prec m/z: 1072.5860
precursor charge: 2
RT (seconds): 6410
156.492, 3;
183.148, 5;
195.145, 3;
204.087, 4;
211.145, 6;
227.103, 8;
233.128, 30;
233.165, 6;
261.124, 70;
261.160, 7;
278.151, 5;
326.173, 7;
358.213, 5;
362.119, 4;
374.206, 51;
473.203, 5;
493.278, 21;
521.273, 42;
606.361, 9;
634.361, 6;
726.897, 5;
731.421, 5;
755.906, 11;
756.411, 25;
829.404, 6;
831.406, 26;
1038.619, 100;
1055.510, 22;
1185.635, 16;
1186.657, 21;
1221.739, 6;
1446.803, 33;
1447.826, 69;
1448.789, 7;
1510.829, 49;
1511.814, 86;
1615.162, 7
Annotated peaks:
* 233.165 = a2+
* 261.160 = b2+
* 326.173 = internal PEV
* 358.213 = b3+
* 374.206 = internal LPY
* 493.278 = a4+
* 521.273 = b4+
* 634.361 = b5+
* 731.421 = b6+
* 755.906 = y14++
* 1038.619 = y10+
* 1185.635 = y11+
* 1510.829 = y14+
Peptide: FLPYLPEVM[+15.9949]PPLLELASAK
Chance of being right: 75%

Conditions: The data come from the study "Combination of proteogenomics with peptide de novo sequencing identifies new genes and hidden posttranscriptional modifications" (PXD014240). The sample was sourced from Sordaria macrospora. The proteins had been digested by trypsin.